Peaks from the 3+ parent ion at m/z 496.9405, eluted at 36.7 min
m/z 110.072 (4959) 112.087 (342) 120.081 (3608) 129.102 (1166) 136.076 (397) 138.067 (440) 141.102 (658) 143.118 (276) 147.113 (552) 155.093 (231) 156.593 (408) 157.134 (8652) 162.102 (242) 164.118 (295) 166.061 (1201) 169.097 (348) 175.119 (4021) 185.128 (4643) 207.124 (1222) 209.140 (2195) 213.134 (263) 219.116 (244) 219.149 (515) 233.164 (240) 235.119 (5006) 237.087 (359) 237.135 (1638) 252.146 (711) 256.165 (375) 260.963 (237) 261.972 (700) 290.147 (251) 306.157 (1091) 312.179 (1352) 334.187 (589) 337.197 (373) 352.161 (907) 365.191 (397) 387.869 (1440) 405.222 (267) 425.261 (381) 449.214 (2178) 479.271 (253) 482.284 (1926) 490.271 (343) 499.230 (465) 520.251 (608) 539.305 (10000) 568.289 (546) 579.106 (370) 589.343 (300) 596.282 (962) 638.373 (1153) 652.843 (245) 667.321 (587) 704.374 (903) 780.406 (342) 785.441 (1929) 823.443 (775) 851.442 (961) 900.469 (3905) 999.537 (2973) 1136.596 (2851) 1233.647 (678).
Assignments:
175.119,y1 +R
312.179,y2 +H
156.593,y2 2+
425.261,y3 +L
213.134,y3 2+
482.284,y4 +G
539.305,y5 +G
638.373,y6 +V
785.441,y7 +F
900.469,y8 +D
999.537,y9 +V
1136.596,y10 +H
1233.647,y11 +P
652.843,y12 2+ +A
185.128,b2 +AL
256.165,b3 +A
589.343,b6 +PHV
704.374,b7 +D
851.442,b8 +F
157.134,a2
823.443,a8
141.102,internal AP-CO
169.097,internal AP
207.124,internal PH-CO
209.140,internal HV-CO
235.119,internal PH
237.135,internal HV
306.157,internal APH
334.187,internal PHV
352.161,internal HVD
365.191,internal GGLH
405.222,internal APHV
449.214,internal PHVD
499.230,internal HVDF
596.282,internal PHVDF
110.072,H immonium
112.087,R-NH3 immonium
120.081,F immonium
Best candidate: ALAPHVDFVGGLHR (prob. 0.99)
Modifications: none
Mass error: -0.0 ppm
Intensity explained: 85%
From protein: Tripeptidyl-peptidase 1 (TPP1, Q9XSB8)
Residues: 162-175
Protein's organism: Canis lupus
Neutral mass: 1487.800 Da
Order taken from the database: A1-L2

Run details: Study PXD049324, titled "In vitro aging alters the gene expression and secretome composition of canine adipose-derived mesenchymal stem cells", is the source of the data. Sample organism: Canis lupus familiaris. The sample: strain: adipose-derived mesenchymal stem cells; material: secretome (conditioned culture medium); health: healthy donor; medium: serum-free DMEM low glucose, 48 h; extract: TCA/deoxycholate protein precipitation, trypsin digest. Proteolysis was carried out with trypsin. Instrument = Q Exactive Plus.